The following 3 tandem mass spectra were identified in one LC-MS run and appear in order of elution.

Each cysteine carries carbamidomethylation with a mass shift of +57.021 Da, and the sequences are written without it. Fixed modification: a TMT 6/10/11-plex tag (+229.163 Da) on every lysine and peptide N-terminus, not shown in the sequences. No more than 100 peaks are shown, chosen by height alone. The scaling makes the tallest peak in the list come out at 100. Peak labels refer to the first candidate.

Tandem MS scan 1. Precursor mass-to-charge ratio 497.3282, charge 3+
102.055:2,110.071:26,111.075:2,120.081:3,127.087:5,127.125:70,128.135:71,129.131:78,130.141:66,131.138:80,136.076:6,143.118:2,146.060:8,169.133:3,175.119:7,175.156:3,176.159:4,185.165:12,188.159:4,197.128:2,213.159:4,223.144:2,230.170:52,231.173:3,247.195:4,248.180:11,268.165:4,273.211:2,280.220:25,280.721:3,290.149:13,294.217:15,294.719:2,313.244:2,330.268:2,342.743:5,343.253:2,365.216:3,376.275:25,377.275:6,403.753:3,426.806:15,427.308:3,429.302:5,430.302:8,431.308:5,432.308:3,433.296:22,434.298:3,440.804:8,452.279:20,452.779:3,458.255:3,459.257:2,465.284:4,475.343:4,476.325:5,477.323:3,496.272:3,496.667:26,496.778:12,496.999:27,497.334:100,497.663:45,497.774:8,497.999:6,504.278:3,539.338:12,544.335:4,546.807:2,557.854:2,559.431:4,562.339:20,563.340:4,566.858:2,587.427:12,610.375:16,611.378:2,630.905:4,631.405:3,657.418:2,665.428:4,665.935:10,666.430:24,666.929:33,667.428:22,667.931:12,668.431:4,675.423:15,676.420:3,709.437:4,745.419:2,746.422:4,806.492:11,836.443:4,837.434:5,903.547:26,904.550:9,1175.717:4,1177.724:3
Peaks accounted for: 376.275 y1 +K, 539.338 y2 +Y, 610.375 y3 +A, 709.437 y4 +V, 806.492 y5 +P, 403.753 y5++, 903.547 y6 +P, 452.279 y6++, 587.427 b1 +K, 294.217 b1++, 342.743 b2++ +P, 440.804 b4++ +PV, 476.325 b5++ +A, 557.854 b6++ +Y, 559.431 a1, 268.165 int PVA, 365.216 int PPVA, 136.076 Y immonium, 230.170 cleaved tag, 127.125 reporter ion, 128.135 reporter ion, 129.131 reporter ion, 130.141 reporter ion, 131.138 reporter ion, 231.173 cleaved tag M+1, 294.719 b1++ M+1, 377.275 y1 M+1, 452.779 y6++ M+1, 611.378 y3 M+1, 904.550 y6 M+1
Top candidate: KPPVAYK (confident)
PTMs: only the fixed ones; Bond coverage: 6 of 6; Order not shown by the fragments: none

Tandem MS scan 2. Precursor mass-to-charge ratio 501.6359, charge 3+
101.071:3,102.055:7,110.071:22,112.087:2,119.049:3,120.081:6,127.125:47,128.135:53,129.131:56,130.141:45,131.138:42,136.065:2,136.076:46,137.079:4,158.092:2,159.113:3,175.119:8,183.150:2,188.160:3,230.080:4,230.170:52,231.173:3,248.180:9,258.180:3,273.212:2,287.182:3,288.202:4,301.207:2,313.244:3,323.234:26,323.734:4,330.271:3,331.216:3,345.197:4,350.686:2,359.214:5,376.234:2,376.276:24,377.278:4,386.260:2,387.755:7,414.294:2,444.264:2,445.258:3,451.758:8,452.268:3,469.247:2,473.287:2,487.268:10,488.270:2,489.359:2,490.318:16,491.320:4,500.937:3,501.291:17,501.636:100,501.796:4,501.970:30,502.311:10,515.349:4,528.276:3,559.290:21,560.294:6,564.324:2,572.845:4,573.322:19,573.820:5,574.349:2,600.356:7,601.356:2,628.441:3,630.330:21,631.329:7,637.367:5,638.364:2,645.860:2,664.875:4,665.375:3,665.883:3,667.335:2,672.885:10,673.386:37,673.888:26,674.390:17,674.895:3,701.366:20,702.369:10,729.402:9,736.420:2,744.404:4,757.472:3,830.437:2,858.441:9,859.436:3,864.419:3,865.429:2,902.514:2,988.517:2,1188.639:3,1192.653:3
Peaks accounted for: 376.276 y1 +K, 323.234 y3++ +LR, 387.755 y4++ +E, 452.268 y5++ +E, 572.845 y7++ +QL, 359.214 b1 +E, 487.268 b2 +Q, 600.356 b3 +L, 729.402 b4 +E, 858.441 b5 +E, 564.324 b7++ +LR, 515.349 y2-NH3, 258.180 y2-NH3++, 628.441 y3-NH3, 757.472 y4-NH3, 331.216 a1, 501.636 p+++, 528.276 int EELR, 101.071 Q immonium, 102.055 E immonium, 112.087 R-NH3 immonium, 230.170 cleaved tag, 127.125 reporter ion, 128.135 reporter ion, 129.131 reporter ion, 130.141 reporter ion, 131.138 reporter ion, 231.173 cleaved tag M+1, 323.734 y3++ M+1, 377.278 y1 M+1, 488.270 b2 M+1, 501.970 p+++ M+1, 601.356 b3 M+1
Top candidate: EQLEELRK (confident)
PTMs: only the fixed ones; Bond coverage: 6 of 7; Species: Gallus gallus; Order not shown by the fragments: L6-R7

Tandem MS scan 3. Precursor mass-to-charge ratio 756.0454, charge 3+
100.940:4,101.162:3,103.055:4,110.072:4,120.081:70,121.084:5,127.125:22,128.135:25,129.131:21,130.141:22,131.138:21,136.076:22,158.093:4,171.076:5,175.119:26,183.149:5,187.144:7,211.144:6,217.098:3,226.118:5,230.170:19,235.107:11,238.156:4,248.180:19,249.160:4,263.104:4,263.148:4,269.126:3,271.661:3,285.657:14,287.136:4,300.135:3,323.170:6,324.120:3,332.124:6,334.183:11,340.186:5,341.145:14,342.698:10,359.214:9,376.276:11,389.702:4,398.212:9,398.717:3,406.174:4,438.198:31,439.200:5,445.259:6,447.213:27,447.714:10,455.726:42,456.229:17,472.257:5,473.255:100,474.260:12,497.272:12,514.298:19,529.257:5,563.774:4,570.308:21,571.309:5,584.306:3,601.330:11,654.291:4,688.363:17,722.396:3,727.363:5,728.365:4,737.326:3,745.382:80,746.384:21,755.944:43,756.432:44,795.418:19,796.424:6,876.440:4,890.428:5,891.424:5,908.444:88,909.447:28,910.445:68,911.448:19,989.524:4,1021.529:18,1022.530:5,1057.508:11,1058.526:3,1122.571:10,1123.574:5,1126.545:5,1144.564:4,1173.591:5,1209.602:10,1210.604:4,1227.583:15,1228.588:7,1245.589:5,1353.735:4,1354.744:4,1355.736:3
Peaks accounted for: 175.119 y1 +R, 514.298 y4 +PLE, 601.330 y5 +S, 688.363 y6 +S, 745.382 y7 +G, 908.444 y8 +Y, 1021.529 y9 +L, 1122.571 y10 +T, 1209.602 y11 +S, 359.214 b1 +E, 473.255 b2 +N, 570.308 b3 +P, 795.418 b5 +PQ, 910.445 b6 +D, 1057.508 b7 +F, 1245.589 b9 +ST, 158.093 y1-NH3, 287.136 y2-NH3, 497.272 y4-NH3, 584.306 y5-NH3, 890.428 y8-H2O, 1126.545 b8-H2O, 1227.583 b9-H2O, 445.259 a2, 183.149 int PL-CO, 211.144 int PL, 217.098 int FS-H2O, 226.118 int PQ, 235.107 int FS, 263.104 int DF, 323.170 int PPQ, 340.186 int PLE, 341.145 int PQD, 438.198 int PPQD, 120.081 F immonium, 136.076 Y immonium, 230.170 cleaved tag, 127.125 reporter ion, 128.135 reporter ion, 129.131 reporter ion, 130.141 reporter ion, 131.138 reporter ion, 121.084 F immonium M+1, 439.200 int PPQD M+1, 474.260 b2 M+1, 571.309 b3 M+1, 746.384 y7 M+1, 796.424 b5 M+1, 891.424 y8-H2O M+1, 909.447 y8 M+1, 911.448 b6 M+1, 1022.530 y9 M+1, 1123.574 y10 M+1, 1210.604 y11 M+1, 1228.588 b9-H2O M+1
Top candidate: ENPPQDFSTLYGSSPLER (confident)
PTMs: only the fixed ones; Bond coverage: 14 of 17; Species: Gallus gallus; Order not shown by the fragments: P4-Q5, P15-E17

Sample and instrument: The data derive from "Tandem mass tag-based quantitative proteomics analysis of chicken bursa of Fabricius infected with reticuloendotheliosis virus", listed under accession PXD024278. In terms of species, the sample is from Gallus gallus. The study examines how reticuloendotheliosis virus infection changes the proteome of the chicken bursa of Fabricius over time. Uninfected control chickens were compared with chickens 7, 14, 21 and 28 days after intraperitoneal infection, three chickens per group, using TMT labelling with all groups pooled in each multiplexed set. The sample: strain: specific-pathogen-free chicken; material: bursa of Fabricius; fraction: 8. Proteins were subjected to digestion with trypsin. MS2 spectra: HCD, acquired on Q Exactive Plus.